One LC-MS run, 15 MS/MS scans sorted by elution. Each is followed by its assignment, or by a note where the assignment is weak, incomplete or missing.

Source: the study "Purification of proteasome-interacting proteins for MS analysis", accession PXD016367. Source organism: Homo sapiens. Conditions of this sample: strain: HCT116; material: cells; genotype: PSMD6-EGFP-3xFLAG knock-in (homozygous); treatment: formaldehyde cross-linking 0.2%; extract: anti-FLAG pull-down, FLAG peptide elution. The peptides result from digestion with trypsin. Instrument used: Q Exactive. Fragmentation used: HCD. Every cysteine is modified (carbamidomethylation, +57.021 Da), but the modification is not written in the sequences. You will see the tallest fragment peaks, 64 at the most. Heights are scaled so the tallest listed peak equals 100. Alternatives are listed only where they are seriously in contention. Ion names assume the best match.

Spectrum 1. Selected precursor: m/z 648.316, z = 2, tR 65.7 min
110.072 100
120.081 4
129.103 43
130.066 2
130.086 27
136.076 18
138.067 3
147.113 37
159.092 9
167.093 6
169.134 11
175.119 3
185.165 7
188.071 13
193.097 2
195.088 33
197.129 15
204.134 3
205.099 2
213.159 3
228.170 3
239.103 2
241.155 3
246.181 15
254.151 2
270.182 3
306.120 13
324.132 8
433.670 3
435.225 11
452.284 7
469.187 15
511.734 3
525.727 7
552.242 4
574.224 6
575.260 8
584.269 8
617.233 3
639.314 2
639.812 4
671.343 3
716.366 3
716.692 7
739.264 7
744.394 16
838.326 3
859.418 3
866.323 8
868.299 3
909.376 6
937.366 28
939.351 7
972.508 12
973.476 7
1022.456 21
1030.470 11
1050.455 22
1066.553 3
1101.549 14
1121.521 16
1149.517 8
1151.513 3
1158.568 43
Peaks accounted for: 110.072 imm. H, 129.103 y1-H2O, 130.086 y1-NH3, 136.076 imm. Y, 147.113 y1, 167.093 a2, 185.165 internal IV-CO, 195.088 b2, 213.159 internal IV, 228.170 y2-H2O, 246.181 y2, 306.120 b3-H2O, 324.132 b3, 433.670 b7²⁺, 435.225 internal E[Cation:Na]AIV, 469.187 b8²⁺, 525.727 b9²⁺, 552.242 b5, 575.260 b10²⁺, 639.314 prec-H2O²⁺, 639.812 prec-NH3²⁺, 744.394 y6, 859.418 y7, 866.323 b7, 909.376 a8, 937.366 b8, 972.508 y8, 1022.456 a9, 1050.455 b9, 1101.549 y9, 1121.521 a10, 1149.517 b10, 1158.568 y10
Peptide call: HGEIDYEAIVK with a sodium ion in place of a proton (+21.982 Da) (unlocalised)
ID confidence: very likely, 90%
Observed mass: 1294.617 Da

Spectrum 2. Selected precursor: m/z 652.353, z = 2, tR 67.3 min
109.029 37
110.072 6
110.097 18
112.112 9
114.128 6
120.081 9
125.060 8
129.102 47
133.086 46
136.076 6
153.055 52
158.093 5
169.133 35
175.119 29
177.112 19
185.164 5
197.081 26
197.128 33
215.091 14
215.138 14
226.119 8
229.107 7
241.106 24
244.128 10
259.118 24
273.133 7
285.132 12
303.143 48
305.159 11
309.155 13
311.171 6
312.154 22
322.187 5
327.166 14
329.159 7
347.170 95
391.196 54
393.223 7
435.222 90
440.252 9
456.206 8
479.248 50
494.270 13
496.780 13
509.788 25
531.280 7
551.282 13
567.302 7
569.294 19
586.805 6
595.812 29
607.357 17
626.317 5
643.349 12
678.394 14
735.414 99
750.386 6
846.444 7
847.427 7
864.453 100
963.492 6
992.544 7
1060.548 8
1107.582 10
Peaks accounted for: 112.112 a1, 120.081 imm. F, 158.093 y1-NH3, 169.133 a2, 175.119 y1, 197.128 b2, 305.159 y2-NH3, 312.154 b3, 322.187 y2, 393.223 y3, 440.252 b4, 494.270 y4, 496.780 y9²⁺, 551.282 b5-H2O, 569.294 b5, 607.357 y5, 626.317 b6, 643.349 prec-H2O²⁺, 678.394 y6, 735.414 y7, 846.444 y8-H2O, 847.427 y8-NH3, 864.453 y8, 992.544 y9, 1107.582 y10
Peptide call: [Delta:H(2)C(2)]-IGDKEGALTAFR
ID confidence: likely, 75%
Observed mass: 1302.691 Da

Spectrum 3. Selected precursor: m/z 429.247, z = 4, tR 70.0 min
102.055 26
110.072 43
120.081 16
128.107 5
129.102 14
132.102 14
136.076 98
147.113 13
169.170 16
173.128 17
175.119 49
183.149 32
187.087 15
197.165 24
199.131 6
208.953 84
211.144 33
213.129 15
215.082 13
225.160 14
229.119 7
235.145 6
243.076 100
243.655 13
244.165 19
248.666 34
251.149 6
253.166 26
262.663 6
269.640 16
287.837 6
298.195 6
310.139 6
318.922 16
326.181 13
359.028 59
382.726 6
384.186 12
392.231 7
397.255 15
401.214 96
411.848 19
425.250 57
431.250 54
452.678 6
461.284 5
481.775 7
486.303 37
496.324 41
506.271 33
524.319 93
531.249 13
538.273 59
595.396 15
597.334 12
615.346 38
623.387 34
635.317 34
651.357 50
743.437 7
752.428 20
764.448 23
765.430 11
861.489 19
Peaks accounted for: 102.055 imm. E, 110.072 imm. H, 175.119 y1, 183.149 internal PL-CO, 211.144 internal PL, 213.129 b3²⁺, 229.119 internal EV, 251.149 internal LH, 262.663 b4²⁺, 269.640 y4²⁺, 287.837 y7³⁺, 326.181 y5²⁺, 382.726 y6²⁺, 384.186 y3-NH3, 397.255 a3, 401.214 y3, 425.250 b3, 431.250 y7²⁺, 461.284 internal PLLH, 481.775 y8²⁺, 496.324 a4, 524.319 b4, 538.273 y4, 595.396 a5, 623.387 b5, 651.357 y5, 752.428 b6, 764.448 y6, 861.489 y7
Peptide call: [Delta:H(2)C(2)]-LREVVETPLLHPER
ID confidence: likely, 75%
Observed mass: 1712.959 Da

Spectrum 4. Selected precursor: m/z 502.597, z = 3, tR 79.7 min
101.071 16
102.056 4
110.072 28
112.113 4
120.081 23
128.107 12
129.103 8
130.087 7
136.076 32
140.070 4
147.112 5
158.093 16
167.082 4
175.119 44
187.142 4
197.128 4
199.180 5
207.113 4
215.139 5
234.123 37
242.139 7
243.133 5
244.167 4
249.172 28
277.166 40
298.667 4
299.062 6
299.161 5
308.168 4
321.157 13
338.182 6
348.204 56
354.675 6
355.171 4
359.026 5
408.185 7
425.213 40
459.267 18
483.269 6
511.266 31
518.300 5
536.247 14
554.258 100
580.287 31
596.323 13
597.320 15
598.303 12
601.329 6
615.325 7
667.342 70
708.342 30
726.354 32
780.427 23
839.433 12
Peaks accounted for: 101.071 imm. Q, 102.056 imm. E, 110.072 imm. H, 112.113 a1, 136.076 imm. Y, 158.093 y1-NH3, 175.119 y1, 215.139 internal LE-CO, 243.133 internal LE, 249.172 a2, 277.166 b2, 321.157 y2-NH3, 338.182 y2, 348.204 b3, 354.675 b6-H2O²⁺, 355.171 b6-NH3²⁺, 408.185 y3-NH3, 425.213 y3, 483.269 a4, 511.266 b4, 536.247 y4-H2O, 554.258 y4, 580.287 b5-H2O, 598.303 b5, 667.342 y5, 708.342 b6-H2O, 726.354 b6, 780.427 y6, 839.433 b7
Peptide call: [Delta:H(2)C(2)]-IHAYSQLLESYR
ID confidence: very likely, 90%
Calculated mass: 1504.7674 Da; Bond coverage: 10 of 11; Observed mass: 1504.769 Da

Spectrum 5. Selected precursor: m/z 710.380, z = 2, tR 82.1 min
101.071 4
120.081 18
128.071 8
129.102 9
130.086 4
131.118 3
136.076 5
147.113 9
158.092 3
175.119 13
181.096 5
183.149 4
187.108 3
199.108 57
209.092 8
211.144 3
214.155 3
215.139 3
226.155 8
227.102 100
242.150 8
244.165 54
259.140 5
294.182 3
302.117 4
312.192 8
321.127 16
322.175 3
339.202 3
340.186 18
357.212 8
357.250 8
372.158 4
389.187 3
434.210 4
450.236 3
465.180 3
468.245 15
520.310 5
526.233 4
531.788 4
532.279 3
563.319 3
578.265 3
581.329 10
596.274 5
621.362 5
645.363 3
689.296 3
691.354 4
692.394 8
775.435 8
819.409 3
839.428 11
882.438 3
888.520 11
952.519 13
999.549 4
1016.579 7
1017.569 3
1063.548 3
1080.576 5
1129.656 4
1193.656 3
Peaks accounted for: 101.071 imm. Q, 128.071 a1, 129.102 y1-H2O, 130.086 y1-NH3, 136.076 imm. Y, 147.113 y1, 183.149 internal LP-CO, 199.108 a2, 209.092 b2-H2O, 211.144 internal LP, 214.155 internal LQ-CO, 226.155 y2-H2O, 227.102 b2, 242.150 internal LQ, 244.165 y2, 312.192 a3, 322.175 b3-H2O, 340.186 b3, 357.250 y3, 389.187 internal QLM[Oxidation], 450.236 b4-H2O, 468.245 b4, 520.310 y4, 531.788 y9-H2O²⁺, 532.279 y9-NH3²⁺, 563.319 b5-H2O, 581.329 b5, 621.362 y5, 692.394 y6, 775.435 y7-CH4SO, 839.428 y7, 882.438 b8-H2O, 888.520 y8-CH4SO, 952.519 y8, 1016.579 y9-CH4SO, 1063.548 y9-NH3, 1080.576 y9, 1129.656 y10-CH4SO, 1193.656 y10
Peptide call: [Delta:H(2)C(2)]-EALQLM[Oxidation]ATYLPK
ID confidence: very likely, 85%
Calculated mass: 1418.7479 Da; Bond coverage: 10 of 11; Observed mass: 1418.745 Da

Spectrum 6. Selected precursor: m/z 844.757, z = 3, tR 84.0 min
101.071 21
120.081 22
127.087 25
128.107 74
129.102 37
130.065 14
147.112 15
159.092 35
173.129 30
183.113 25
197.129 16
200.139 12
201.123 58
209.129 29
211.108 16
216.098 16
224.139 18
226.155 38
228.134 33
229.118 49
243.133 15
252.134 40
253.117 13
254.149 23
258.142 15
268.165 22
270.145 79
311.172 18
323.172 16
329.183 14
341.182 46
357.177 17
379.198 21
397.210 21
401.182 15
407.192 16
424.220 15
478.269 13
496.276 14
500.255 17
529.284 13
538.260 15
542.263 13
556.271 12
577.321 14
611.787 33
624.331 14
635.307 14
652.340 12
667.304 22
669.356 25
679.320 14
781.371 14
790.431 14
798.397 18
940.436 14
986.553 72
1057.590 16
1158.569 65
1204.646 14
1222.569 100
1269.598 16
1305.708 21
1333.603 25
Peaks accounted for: 101.071 imm. Q, 120.081 imm. F, 128.107 a1, 129.102 y1-H2O, 147.112 y1, 252.134 b2-H2O, 253.117 b2-NH3, 270.145 b2, 311.172 internal TNI-H2O, 323.172 b3-H2O, 329.183 internal TNI, 341.182 b3, 357.177 internal NIE, 424.220 b4-H2O, 478.269 y4-CH4SO, 538.260 b5-H2O, 542.263 y4, 556.271 b5, 611.787 y10²⁺, 667.304 y11-NH3²⁺, 669.356 b6, 679.320 y5, 781.371 b7-NH3, 798.397 b7, 940.436 y7, 1158.569 y10-CH4SO, 1222.569 y10, 1333.603 y11-NH3
Peptide call: [Acetyl]-LNATNIELATVQPGQNFHM[Oxidation]FTK
ID confidence: long shot, 35%
Observed mass: 2531.249 Da

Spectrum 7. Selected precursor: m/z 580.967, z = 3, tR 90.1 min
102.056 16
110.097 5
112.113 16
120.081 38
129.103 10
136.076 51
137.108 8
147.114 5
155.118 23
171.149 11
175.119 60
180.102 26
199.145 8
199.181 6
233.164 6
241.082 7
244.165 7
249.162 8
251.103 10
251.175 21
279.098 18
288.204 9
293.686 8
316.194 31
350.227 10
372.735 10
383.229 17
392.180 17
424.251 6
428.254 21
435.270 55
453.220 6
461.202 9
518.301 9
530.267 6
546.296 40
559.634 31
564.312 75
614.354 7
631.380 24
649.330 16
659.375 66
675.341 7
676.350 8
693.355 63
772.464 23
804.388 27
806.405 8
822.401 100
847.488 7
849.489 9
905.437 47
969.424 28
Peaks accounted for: 102.056 imm. E, 112.113 a1, 120.081 imm. F, 136.076 imm. Y, 175.119 y1, 251.103 internal DY-CO, 251.175 b2-NH3, 279.098 internal DY, 288.204 y2, 383.229 b3, 392.180 internal DYL, 435.270 y3, 518.301 a4, 546.296 b4, 559.634 prec-CH4SO³⁺, 564.312 y4, 631.380 a5, 659.375 b5, 675.341 y5-H2O, 693.355 y5, 772.464 b6, 804.388 y6-H2O, 822.401 y6, 905.437 y7-CH4SO, 969.424 y7
Peptide call: [Delta:H(2)C(2)]-IKDYLLM[Oxidation]EEEFIR
ID confidence: very likely, 90%
Calculated mass: 1739.8804 Da; Bond coverage: 10 of 12; Observed mass: 1739.879 Da

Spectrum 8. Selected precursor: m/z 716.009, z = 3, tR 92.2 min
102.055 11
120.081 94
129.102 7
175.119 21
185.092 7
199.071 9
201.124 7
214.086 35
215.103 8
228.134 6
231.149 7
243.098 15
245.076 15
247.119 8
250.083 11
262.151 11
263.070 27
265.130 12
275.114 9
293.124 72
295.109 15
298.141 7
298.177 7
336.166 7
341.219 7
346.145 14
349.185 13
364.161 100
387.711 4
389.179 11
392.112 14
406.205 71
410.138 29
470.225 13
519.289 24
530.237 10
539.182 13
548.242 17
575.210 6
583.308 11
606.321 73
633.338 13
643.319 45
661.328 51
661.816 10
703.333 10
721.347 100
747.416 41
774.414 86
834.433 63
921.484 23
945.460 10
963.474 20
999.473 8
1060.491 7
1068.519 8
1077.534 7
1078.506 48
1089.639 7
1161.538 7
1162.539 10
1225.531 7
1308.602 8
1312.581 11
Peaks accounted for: 102.055 imm. E, 120.081 imm. F, 175.119 y1, 185.092 internal PS, 201.124 internal SI, 245.076 internal DE, 262.151 y2, 263.070 internal M[Oxidation]D, 265.130 a2, 275.114 b2-H2O, 293.124 b2, 295.109 internal FM[Oxidation], 298.177 internal PSI, 336.166 a3, 349.185 y3, 364.161 b3, 387.711 b7²⁺, 389.179 y4-NH3, 392.112 internal M[Oxidation]DE, 406.205 y4, 410.138 internal FM[Oxidation]D, 519.289 y5, 530.237 b5-H2O, 539.182 internal FM[Oxidation]DE, 548.242 b5, 606.321 y6, 633.338 a6, 643.319 b6-H2O, 661.328 b6, 703.333 y7-H2O, 721.347 y7, 774.414 b7, 834.433 y8, 921.484 b8, 945.460 y9-H2O, 963.474 y9, 1060.491 y10-H2O, 1068.519 b9, 1078.506 y10, 1161.538 y11-CH4SO, 1162.539 y11-CH4SO isotope, 1225.531 y11, 1308.602 y12-CH4SO, 1312.581 b11
Peptide call: [Delta:H(2)C(2)]-EHAPSIIFM[Oxidation]DEIDSIGSSR
ID confidence: very likely, 90%
Calculated mass: 2145.0048 Da; Bond coverage: 16 of 18; Observed mass: 2145.005 Da

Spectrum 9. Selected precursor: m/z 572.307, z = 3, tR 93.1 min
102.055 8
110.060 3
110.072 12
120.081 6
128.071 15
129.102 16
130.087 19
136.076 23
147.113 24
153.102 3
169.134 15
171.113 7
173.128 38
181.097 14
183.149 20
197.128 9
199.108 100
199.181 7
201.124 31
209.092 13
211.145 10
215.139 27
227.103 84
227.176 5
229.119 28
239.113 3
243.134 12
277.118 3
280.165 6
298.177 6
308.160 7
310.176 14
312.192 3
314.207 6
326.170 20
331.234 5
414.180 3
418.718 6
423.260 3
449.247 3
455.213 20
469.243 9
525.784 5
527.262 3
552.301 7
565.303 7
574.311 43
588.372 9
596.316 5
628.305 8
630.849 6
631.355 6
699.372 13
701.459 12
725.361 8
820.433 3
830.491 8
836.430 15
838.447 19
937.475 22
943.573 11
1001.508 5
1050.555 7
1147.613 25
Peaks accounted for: 102.055 imm. E, 110.072 imm. H, 120.081 imm. F, 128.071 a1, 129.102 y1-H2O, 130.087 y1-NH3, 136.076 imm. Y, 147.113 y1, 171.113 internal AV, 183.149 internal LP-CO, 197.128 internal LT-H2O, 199.108 a2, 201.124 internal VE-CO, 209.092 b2-H2O, 211.145 internal LP, 215.139 internal LT, 227.103 b2, 229.119 internal VE, 239.113 internal TH, 243.134 internal EL, 277.118 internal FE, 298.177 a3, 308.160 b3-H2O, 310.176 y2, 312.192 internal PLT, 326.170 b3, 414.180 internal HFE, 418.718 y6²⁺, 423.260 y3, 449.247 internal PLTH, 455.213 b4, 469.243 y7²⁺, 525.784 y8²⁺, 527.262 internal HFEL, 552.301 y4, 565.303 y9-H2O²⁺, 574.311 y9²⁺, 596.316 internal PLTHF, 630.849 y10²⁺, 631.355 y10²⁺ isotope, 699.372 y5, 725.361 internal PLTHFE, 836.430 y6, 937.475 y7, 1050.555 y8, 1147.613 y9
Peptide call: [Delta:H(2)C(2)]-EAVELPLTHFELYK
ID confidence: very likely, 85%
Calculated mass: 1713.8978 Da; Bond coverage: 12 of 13; Observed mass: 1713.899 Da

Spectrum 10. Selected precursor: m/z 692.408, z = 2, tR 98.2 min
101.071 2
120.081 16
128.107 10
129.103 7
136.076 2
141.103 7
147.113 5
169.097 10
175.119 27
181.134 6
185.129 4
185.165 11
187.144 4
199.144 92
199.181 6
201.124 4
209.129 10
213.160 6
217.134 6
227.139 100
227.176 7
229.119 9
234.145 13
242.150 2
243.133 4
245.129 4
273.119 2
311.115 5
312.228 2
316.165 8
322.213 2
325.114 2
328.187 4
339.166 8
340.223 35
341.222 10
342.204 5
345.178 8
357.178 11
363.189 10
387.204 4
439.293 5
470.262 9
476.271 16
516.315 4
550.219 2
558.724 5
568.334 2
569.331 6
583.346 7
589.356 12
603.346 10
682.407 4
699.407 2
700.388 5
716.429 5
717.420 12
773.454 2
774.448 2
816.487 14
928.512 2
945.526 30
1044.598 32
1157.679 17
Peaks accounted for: 101.071 imm. Q, 129.103 y1-H2O, 147.113 y1, 185.165 internal LV-CO, 199.144 a2, 199.181 internal LL-CO, 201.124 internal VE-CO, 209.129 b2-H2O, 213.160 internal LV, 227.139 b2, 227.176 internal LL, 229.119 internal VE, 234.145 y2, 242.150 internal QL, 243.133 internal LE, 312.228 a3, 322.213 b3-H2O, 328.187 internal VEV, 339.166 internal EVQ-H2O, 340.223 b3, 342.204 internal LVE, 345.178 y3-H2O, 357.178 internal EVQ, 363.189 y3, 439.293 b4, 470.262 internal EVQL, 476.271 y4, 568.334 b5, 589.356 y5, 699.407 y6-H2O, 700.388 y6-NH3, 717.420 y6, 816.487 y7, 945.526 y8, 1044.598 y9, 1157.679 y10
Peptide call: [Acetyl]-ALLVEVQLLESK
ID confidence: likely, 75%
Observed mass: 1382.801 Da

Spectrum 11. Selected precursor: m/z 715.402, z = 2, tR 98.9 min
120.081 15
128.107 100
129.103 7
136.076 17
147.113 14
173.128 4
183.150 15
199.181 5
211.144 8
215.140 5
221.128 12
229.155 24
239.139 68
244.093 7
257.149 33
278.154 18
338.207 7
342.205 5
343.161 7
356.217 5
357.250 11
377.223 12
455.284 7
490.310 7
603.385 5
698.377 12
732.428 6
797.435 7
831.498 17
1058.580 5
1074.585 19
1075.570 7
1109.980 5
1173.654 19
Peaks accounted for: 128.107 a1, 129.103 y1-H2O, 147.113 y1, 229.155 a2, 239.139 b2-H2O, 244.093 internal NE, 257.149 b2, 278.154 y2, 338.207 b3-H2O, 342.205 internal VEL, 343.161 internal VNE, 356.217 b3, 377.223 y3, 455.284 internal VELL, 490.310 y4, 603.385 y5, 698.377 b6, 732.428 y6, 831.498 y7, 1074.585 y9, 1173.654 y10
Peptide call: [Acetyl]-ITVNEVELLVMK
ID confidence: very likely, 85%
Calculated mass: 1428.7898 Da; Bond coverage: 9 of 11; Observed mass: 1428.789 Da

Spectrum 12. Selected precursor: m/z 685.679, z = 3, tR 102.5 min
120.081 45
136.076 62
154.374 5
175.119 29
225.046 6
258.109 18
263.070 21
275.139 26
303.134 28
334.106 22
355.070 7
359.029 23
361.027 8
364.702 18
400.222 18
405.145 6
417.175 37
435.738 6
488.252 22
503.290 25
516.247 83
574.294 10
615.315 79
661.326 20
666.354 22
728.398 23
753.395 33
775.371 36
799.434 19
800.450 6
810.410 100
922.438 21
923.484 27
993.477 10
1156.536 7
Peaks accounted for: 120.081 imm. F, 136.076 imm. Y, 175.119 y1, 258.109 internal AAD, 263.070 internal DM[Oxidation], 275.139 a2, 303.134 b2, 334.106 internal ADM[Oxidation], 405.145 internal AADM[Oxidation], 417.175 b4, 488.252 a5, 503.290 y5, 516.247 b5, 615.315 b6, 666.354 y6, 728.398 b7, 753.395 y7, 799.434 b8, 810.410 y8, 923.484 y9
Peptide call: [Delta:H(2)C(2)]-FEGGVVIAADM[Oxidation]LGSYGSLAR
ID confidence: very likely, 90%
Calculated mass: 2054.0143 Da; Bond coverage: 12 of 19; Observed mass: 2054.015 Da

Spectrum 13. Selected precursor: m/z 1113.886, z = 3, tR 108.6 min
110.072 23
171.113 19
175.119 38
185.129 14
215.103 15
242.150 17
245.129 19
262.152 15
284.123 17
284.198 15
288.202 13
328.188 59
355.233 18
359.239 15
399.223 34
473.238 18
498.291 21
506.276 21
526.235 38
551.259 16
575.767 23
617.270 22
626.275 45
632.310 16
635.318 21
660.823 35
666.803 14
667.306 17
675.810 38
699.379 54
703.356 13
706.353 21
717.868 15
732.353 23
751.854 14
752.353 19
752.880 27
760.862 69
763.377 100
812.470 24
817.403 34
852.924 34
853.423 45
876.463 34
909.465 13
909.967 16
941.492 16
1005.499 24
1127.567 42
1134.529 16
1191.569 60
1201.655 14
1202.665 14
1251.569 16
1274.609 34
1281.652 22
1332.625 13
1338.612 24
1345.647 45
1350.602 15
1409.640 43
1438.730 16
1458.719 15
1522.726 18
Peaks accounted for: 110.072 imm. H, 175.119 y1, 242.150 internal GIA, 284.123 internal PAD, 284.198 internal AVL, 288.202 y2, 355.233 internal LGIA, 359.239 y3, 617.270 b13-H2O²⁺, 626.275 b13²⁺, 666.803 b14-H2O²⁺, 667.306 b14-H2O²⁺ isotope, 675.810 b14²⁺, 732.353 b15²⁺, 751.854 b16-H2O²⁺, 752.353 b16-NH3²⁺, 760.862 b16²⁺, 817.403 b17²⁺, 852.924 b18²⁺, 853.423 b18²⁺ isotope, 909.465 b19²⁺, 909.967 b19²⁺ isotope, 1338.612 y12, 1350.602 b14, 1409.640 y13, 1522.726 y14
Peptide call: EAPADM[Oxidation]GAHQGVAVLGIALIAM[Dioxidation]GEEIGAEMALR
ID confidence: long shot, 20%
Competing matches: EAPADM[Oxidation]GAHQGVAVLGIALIAMGEEIGAEM[Dioxidation]ALR (long shot, 15%)
The doubt is over which residue is modified.
Observed mass: 3338.636 Da

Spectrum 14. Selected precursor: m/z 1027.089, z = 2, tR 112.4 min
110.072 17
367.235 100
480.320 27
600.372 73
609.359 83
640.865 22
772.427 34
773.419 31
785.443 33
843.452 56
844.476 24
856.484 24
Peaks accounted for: 367.235 b3, 480.320 b4, 600.372 y6, 609.359 b5, 772.427 b6, 785.443 y9, 843.452 b7, 856.484 y10
Peptide call: [Delta:H(2)C(2)]-LVQIEYALAAVAGGAPSVGIK
ID confidence: toss-up, 40%
Observed mass: 2052.163 Da

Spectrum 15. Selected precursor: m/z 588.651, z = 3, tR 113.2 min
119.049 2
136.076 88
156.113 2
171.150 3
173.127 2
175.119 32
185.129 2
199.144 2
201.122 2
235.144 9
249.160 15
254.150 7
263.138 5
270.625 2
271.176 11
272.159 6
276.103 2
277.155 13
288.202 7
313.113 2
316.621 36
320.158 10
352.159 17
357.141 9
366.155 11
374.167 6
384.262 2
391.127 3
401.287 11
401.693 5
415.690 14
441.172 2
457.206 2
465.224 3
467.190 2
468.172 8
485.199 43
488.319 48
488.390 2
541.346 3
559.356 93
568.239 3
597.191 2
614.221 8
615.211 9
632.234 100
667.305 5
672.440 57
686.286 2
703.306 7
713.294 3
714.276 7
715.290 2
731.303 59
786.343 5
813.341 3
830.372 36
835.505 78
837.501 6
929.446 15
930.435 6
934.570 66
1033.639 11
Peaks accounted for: 136.076 imm. Y, 171.150 internal VV-CO, 173.127 internal SL-CO, 175.119 y1, 185.129 internal LA, 199.144 internal VV, 201.122 internal SL, 235.144 internal VY-CO, 249.160 internal YL-CO, 254.150 internal LAS-H2O, 263.138 internal VY, 271.176 y2-NH3, 272.159 internal LAS, 276.103 internal QM[Oxidation], 277.155 internal YL, 288.202 y2, 357.141 b3, 384.262 y3-NH3, 391.127 internal DQM[Oxidation], 401.287 y3, 457.206 a4, 467.190 b4-H2O, 468.172 b4-NH3, 485.199 b4, 488.319 y4, 541.346 y5-H2O, 559.356 y5, 568.239 b5-CH4SO, 614.221 b5-H2O, 615.211 b5-NH3, 632.234 b5, 667.305 b6-CH4SO, 672.440 y6, 703.306 a6, 713.294 b6-H2O, 714.276 b6-NH3, 731.303 b6, 813.341 b7-NH3, 830.372 b7, 835.505 y7, 929.446 b8, 934.570 y8, 1033.639 y9
Peptide call: [Delta:H(2)C(2)]-TNDQM[Oxidation]VVVYLASLIR
ID confidence: likely, 80%
Observed mass: 1762.931 Da